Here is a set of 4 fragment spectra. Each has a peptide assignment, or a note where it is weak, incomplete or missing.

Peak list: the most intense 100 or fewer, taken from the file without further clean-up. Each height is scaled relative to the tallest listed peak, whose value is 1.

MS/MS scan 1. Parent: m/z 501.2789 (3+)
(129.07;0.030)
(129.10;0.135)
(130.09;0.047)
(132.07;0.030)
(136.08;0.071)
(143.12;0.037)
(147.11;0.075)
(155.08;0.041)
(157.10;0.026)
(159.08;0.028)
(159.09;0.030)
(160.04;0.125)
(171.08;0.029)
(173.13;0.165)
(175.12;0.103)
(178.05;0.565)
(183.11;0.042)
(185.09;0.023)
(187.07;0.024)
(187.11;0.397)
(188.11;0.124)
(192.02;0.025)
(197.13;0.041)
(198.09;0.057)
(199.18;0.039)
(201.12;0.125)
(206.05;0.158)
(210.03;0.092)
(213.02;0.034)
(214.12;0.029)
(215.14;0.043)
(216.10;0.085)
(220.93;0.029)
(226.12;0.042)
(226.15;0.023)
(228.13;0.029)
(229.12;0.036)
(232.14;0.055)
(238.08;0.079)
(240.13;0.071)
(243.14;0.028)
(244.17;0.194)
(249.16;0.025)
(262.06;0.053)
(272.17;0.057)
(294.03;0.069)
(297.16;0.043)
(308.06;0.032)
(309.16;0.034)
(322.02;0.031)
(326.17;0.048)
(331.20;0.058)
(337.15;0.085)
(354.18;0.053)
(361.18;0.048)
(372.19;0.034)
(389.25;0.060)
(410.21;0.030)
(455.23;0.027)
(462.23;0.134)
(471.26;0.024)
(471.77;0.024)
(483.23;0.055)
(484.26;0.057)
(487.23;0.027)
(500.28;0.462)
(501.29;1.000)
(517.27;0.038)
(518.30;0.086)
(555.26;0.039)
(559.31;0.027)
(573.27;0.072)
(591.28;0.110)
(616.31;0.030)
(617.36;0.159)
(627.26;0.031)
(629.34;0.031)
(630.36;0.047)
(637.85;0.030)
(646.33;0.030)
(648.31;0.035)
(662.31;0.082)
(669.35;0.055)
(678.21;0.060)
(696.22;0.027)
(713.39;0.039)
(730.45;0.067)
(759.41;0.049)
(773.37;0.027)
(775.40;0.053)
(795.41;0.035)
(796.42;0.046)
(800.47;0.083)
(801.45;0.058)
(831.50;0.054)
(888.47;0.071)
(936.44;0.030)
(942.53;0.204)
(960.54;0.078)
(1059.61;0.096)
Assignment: AGVNTVT[Formyl]TLVENKK (85%); alternatively something else (15%)
Assigned peaks: y4-H2O 500.28 | y8-H2O 942.53 | y5 617.36 | y1-H2O 129.10 | y9 1059.61 | y4 518.30 | y8 960.54 | y1 147.11 | y6 730.45 | y3 389.25 | y7 831.50 | y1-NH3 130.09 | y11-NH3++ 629.34 | b2 129.07 | y11++ 637.85 | b3 228.13

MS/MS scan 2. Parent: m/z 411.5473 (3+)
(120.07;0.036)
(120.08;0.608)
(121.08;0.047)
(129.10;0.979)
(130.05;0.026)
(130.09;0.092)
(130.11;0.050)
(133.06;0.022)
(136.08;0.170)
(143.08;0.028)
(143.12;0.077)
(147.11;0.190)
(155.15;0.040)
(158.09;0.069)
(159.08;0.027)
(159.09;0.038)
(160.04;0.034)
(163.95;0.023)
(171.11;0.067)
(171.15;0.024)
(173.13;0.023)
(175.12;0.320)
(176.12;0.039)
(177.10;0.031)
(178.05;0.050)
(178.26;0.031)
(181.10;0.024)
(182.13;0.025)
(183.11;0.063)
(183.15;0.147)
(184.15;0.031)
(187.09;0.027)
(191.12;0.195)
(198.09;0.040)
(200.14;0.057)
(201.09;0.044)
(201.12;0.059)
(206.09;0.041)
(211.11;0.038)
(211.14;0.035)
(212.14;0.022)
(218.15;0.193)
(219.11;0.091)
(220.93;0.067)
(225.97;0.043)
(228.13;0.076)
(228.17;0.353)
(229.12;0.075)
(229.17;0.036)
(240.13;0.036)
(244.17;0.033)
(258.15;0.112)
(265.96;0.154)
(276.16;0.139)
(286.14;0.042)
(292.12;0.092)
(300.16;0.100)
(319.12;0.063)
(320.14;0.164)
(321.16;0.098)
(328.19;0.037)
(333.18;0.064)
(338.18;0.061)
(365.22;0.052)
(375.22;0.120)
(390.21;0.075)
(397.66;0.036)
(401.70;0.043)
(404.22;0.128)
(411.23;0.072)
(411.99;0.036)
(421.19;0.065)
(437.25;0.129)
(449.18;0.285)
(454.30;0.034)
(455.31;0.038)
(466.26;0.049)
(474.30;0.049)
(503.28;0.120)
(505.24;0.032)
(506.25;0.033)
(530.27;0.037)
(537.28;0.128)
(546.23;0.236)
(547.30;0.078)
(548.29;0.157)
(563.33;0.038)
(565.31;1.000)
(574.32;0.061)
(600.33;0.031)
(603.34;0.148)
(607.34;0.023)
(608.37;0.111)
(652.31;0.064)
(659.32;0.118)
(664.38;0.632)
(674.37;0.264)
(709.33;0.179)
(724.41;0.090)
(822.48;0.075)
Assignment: EAHE[Dehydrated]PLAVADAK (70%); alternatively E[Dehydrated]AHEPLAVADAK (15%); alternatively something else (15%)
Assigned peaks for the leading candidate: y1-H2O 129.10 | b4 449.18 | b5 546.23 | y2 218.15 | y1 147.11 | b3-H2O 320.14 | y4 404.22 | y5 503.28 | b6 659.32 | b6-H2O++ 321.16 | y1-NH3 130.09 | a4 421.19 | y3 333.18 | y6 574.32 | y2-NH3 201.12 | y2-H2O 200.14 | y1-H2O iso1 130.11 | b2 201.09

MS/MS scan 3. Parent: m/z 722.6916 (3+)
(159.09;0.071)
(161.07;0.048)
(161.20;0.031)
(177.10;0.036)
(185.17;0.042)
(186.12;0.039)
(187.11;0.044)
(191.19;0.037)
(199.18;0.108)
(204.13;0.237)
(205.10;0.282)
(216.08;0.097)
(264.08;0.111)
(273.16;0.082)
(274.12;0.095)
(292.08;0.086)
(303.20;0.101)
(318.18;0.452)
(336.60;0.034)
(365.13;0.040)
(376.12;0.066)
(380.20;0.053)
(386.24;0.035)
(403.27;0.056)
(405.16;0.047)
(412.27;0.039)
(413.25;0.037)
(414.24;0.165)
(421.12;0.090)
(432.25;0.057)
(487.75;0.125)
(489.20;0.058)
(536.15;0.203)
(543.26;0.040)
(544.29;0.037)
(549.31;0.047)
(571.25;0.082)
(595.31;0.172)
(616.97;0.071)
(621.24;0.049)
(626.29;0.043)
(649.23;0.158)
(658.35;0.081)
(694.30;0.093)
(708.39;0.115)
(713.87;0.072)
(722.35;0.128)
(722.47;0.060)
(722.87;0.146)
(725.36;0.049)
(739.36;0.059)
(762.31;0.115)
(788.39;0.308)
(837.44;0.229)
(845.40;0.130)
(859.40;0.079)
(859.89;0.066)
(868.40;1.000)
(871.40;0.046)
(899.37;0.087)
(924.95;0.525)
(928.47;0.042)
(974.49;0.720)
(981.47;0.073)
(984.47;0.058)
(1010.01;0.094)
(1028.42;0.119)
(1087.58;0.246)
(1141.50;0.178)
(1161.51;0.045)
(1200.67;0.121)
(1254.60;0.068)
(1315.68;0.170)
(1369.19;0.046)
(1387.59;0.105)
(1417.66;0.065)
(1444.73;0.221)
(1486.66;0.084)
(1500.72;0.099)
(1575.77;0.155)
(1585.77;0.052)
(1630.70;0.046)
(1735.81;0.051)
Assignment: FGIIC[Carbamidomethyl]MEDLIHEIYT[Formyl]VGK (90%)
Assigned peaks: y14++ 868.40 | y8 974.49 | y15++ 924.95 | b3 318.18 | y13++ 788.39 | b2 205.10 | y9 1087.58 | y2 204.13 | y7 837.44 | y12 1444.73 | internal-C[Carbamidomethyl]MED 536.15 | y5 595.31 | y11 1315.68 | y4-H2O 414.24 | y13 1575.77 | y8++ 487.75 | y10 1200.67 | y6 708.39 | internal-C[Carbamidomethyl]M-CO 264.08 | y3 303.20 | internal-IC[Carbamidomethyl] 274.12 | y17++ 1010.01 | internal-C[Carbamidomethyl]ME 421.12 | internal-C[Carbamidomethyl]M 292.08 | y11++ 658.35 | y14-H2O++ 859.40 | y12-H2O++ 713.87 | y15+++ 616.97 | internal-MED 376.12 | y14-NH3++ 859.89 | internal-MEDL 489.20 | y4 432.25 | y14 1735.81 | internal-IC[Carbamidomethyl]M 405.16 | y2-NH3 187.11 | internal-HEIY 543.26 | y2-H2O 186.12 | y9++ 544.29 | b4-H2O 413.25 | a2 177.10

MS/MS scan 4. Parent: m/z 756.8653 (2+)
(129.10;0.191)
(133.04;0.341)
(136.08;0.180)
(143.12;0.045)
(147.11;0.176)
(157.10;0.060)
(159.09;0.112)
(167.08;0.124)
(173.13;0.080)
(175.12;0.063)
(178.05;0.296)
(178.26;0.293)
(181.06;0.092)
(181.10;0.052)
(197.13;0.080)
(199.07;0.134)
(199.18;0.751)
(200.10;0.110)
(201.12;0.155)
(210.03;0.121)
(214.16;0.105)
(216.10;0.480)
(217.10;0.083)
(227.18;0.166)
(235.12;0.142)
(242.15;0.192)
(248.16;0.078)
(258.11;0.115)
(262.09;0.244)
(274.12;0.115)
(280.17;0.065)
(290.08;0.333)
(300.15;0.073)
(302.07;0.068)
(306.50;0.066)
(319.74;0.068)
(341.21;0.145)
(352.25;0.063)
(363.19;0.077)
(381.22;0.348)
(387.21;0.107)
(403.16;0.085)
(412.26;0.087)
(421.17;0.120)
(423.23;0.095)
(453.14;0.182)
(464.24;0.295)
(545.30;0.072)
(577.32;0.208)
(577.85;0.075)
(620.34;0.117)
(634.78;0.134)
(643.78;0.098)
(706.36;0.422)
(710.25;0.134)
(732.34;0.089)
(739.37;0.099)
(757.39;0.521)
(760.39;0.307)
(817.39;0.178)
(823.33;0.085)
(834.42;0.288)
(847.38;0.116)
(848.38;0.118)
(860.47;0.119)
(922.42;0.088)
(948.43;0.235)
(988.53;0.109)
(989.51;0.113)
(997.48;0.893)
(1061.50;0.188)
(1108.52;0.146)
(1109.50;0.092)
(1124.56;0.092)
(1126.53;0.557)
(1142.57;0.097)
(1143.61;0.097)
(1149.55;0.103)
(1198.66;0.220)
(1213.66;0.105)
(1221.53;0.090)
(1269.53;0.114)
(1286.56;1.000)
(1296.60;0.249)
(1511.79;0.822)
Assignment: LLC[Carbamidomethyl]EYQELTS[Formyl]TK (80%); alternatively something else (20%)
Assigned peaks: y10 1286.56 | y8 997.48 | a2 199.18 | y9 1126.53 | y6 706.36 | imm(C(cam)) 133.04 | y4 464.24 | y7 834.42 | y5 577.32 | y1-H2O 129.10 | internal-C[Carbamidomethyl]EY 453.14 | imm(Y) 136.08 | y7-NH3 817.39 | y1 147.11 | b2 227.18 | y9-H2O 1108.52 | y10-H2O++ 634.78 | internal-EYQ 421.17 | y10-NH3 1269.53 | b3 387.21 | y10++ 643.78 | y9-NH3 1109.50 | internal-LC[Carbamidomethyl]E 403.16 | y2 248.16 | y3 363.19

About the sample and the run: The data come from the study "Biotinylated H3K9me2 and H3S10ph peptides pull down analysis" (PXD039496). The sample material stems from Mus musculus. Protein digestion was performed with trypsin. Measured on Orbitrap Fusion Lumos. Charge deconvolution was applied to those fragments whose charge was readable.